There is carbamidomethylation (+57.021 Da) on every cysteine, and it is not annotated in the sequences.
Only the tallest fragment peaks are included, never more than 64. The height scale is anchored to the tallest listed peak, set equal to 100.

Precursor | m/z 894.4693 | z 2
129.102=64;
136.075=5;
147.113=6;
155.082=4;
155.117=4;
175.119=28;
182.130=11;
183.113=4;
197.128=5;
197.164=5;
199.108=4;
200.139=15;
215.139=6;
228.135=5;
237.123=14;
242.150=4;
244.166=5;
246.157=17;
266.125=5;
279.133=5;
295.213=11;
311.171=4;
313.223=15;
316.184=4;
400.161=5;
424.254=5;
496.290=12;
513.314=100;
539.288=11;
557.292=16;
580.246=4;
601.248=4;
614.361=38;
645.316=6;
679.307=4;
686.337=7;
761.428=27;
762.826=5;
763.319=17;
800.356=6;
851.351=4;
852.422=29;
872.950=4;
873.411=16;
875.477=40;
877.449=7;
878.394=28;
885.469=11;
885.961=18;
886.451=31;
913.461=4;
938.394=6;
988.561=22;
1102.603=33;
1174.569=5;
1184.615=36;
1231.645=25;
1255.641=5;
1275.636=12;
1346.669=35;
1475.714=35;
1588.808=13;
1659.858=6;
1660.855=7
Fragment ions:
155.082 → internal PG
175.119 → y1
182.130 → b2-18
183.113 → b2-17
199.108 → internal TP
200.139 → b2
228.135 → internal NL
242.150 → internal GIA
246.157 → y2
295.213 → b3-18
313.223 → b3
424.254 → b4-18
496.290 → y5-17
513.314 → y5
539.288 → b5-18
557.292 → b5
614.361 → y6
686.337 → b6
761.428 → y7
875.477 → y8
885.469 → prec-18(2+)
885.961 → prec-17(2+)
913.461 → b8
988.561 → y9
1102.603 → y10
1174.569 → b10
1231.645 → y11
1275.636 → b11
1346.669 → y12
1475.714 → y13
1588.808 → y14
Candidate peptides:
1) KAIEDENLNFTPGIAR (prob. 0.99)
Chemical formula: C78H126N22O26; Precursor error: +1.5 ppm; Intensity explained: 62%; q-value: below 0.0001; Source protein: Uncharacterized protein (NEMVEDRAFT_v1g197490, A7RI76); Position in protein: 553-568; Species: Nematostella vectensis

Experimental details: Sample species: Nematostella vectensis. Digested with trypsin. Mass spectrometer: Q Exactive. Fragmentation method: HCD.